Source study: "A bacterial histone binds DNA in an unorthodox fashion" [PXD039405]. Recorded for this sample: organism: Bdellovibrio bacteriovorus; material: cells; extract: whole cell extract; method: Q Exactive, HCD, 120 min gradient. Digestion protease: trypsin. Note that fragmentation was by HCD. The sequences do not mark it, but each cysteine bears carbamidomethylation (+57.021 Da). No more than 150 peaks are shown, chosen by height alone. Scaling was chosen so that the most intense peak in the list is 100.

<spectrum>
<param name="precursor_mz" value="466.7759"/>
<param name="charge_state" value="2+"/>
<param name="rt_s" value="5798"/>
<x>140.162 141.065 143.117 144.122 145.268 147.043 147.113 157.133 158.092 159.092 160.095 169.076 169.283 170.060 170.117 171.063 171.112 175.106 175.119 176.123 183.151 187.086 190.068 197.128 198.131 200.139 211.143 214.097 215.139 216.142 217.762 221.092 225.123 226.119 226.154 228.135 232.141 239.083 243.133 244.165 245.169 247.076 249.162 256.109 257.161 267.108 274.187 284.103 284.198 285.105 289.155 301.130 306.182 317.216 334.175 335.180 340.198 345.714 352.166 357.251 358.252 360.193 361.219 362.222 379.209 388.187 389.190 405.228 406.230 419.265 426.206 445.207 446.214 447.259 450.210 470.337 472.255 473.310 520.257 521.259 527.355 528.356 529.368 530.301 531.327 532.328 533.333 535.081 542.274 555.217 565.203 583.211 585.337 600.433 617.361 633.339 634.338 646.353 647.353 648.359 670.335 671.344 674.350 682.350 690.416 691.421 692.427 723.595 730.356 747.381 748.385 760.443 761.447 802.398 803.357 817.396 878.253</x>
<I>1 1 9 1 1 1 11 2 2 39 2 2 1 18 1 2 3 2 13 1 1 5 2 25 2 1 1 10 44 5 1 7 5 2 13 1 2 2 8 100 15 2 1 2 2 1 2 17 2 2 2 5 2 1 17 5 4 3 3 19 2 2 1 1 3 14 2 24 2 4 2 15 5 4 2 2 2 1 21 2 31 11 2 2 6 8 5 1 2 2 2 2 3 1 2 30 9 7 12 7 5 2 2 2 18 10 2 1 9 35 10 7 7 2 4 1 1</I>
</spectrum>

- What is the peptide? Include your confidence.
  1. ELYGIIPK | 99%

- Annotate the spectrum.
  * 147.113 = y1
* 215.139 = a2
* 216.142 = a2 isotope
* 225.123 = b2-H2O
* 226.154 = y2-H2O
* 243.133 = b2
* 244.165 = y2
* 245.169 = y2 isotope
* 334.175 = int(LYG)
* 335.180 = int(LYG) isotope
* 345.714 = y6^2
* 357.251 = y3
* 358.252 = y3 isotope
* 388.187 = b3-H2O
* 389.190 = b3-H2O isotope
* 445.207 = b4-H2O
* 446.214 = b4-H2O isotope
* 447.259 = int(LYGI)
* 470.337 = y4
* 527.355 = y5
* 528.356 = y5 isotope
* 690.416 = y6
* 691.421 = y6 isotope
* 692.427 = y6 2nd isotope
Probable second peptide in the scan: GLIDGISVR [z=2] - b2 171.112, y1 175.119, y2 274.187, b3 284.198, y3 361.219, y5 531.327, y6 646.353